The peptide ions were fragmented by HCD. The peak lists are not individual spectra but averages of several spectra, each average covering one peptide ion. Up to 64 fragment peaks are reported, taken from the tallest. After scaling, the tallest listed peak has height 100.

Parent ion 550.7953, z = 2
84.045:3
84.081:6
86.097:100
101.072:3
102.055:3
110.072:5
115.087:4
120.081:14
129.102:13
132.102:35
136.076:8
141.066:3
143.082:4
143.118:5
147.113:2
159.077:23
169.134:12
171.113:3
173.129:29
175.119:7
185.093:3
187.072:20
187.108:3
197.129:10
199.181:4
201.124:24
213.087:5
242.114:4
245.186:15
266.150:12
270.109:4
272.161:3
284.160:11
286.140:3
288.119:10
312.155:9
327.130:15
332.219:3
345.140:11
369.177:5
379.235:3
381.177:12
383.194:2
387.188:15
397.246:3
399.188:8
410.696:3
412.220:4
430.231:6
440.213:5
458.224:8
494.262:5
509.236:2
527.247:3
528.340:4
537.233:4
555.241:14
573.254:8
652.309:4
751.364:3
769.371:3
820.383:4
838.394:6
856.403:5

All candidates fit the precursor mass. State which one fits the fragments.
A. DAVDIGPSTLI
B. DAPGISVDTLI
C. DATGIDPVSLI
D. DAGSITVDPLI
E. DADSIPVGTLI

C
The number of matched b and y ions is 5 for A, 4 for B, 11 for C, 4 for D and 4 for E.

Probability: 0.99
Fragment annotation:
Imm-L/I	86.097
y1	132.102
GI-CO internal	143.118
a2	159.077
PV-CO internal	169.134
GI internal	171.113
SL-CO internal	173.129
DP-CO internal	185.093
b2	187.072
VS internal	187.108
PV internal	197.129
SL internal	201.124
DP internal	213.087
y2	245.186
PVS-H2O internal	266.150
b3-H2O	270.109
TGI internal	272.161
PVS internal	284.160
GID internal	286.140
b3	288.119
DPV internal	312.155
b4-H2O	327.130
y3	332.219
b4	345.140
GIDP internal	383.194
TGID internal	387.188
PVSL internal	397.246
DPVS internal	399.188
a5	430.231
b5-H2O	440.213
b5	458.224
y5	528.340
b6-H2O	555.241
b6	573.254
b8-H2O	751.364
b8	769.371
b9-H2O	838.394
b9	856.403